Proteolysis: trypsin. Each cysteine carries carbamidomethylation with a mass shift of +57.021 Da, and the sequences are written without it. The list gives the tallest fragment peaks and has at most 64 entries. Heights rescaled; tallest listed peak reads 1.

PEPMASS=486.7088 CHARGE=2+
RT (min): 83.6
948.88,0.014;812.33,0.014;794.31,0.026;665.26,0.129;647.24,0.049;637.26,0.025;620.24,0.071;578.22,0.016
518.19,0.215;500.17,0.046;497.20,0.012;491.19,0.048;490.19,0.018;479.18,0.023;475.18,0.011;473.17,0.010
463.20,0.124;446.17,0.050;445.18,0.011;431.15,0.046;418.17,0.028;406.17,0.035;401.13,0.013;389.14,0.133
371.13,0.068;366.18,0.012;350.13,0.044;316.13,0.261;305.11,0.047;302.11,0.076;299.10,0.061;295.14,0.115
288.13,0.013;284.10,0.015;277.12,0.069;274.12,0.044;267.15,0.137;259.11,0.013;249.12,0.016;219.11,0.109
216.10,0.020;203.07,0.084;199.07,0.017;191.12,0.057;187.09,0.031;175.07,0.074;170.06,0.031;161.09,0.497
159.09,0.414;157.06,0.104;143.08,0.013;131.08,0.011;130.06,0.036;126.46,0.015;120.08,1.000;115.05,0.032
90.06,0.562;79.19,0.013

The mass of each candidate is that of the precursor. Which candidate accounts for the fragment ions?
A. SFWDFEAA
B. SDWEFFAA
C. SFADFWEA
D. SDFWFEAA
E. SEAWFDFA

B, i.e. SDWEFFAA.

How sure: 99%
Annotated peaks:
y1+: 90.06
y2+: 161.09
b2+: 203.07
b3+: 389.14
b4+: 518.19
b5+: 665.26
b6+: 812.33
y2-H2O+: 143.08
b3-H2O+: 371.13
b4-H2O+: 500.17
b5-H2O+: 647.24
b6-H2O+: 794.31
a2+: 175.07
a4+: 490.19
a5+: 637.26
int FA-CO: 191.12
int FA: 219.11
int EF-CO: 249.12
int EF-H2O: 259.11
int FF-CO: 267.15
int DW-CO: 274.12
int EF: 277.12
int WE-CO: 288.13
int FF: 295.14
int DW: 302.11
int WE: 316.13
int FFA: 366.18
int WEF-H2O: 445.18
int WEF: 463.20
int DWEF: 578.22
F immonium: 120.08
W immonium: 159.09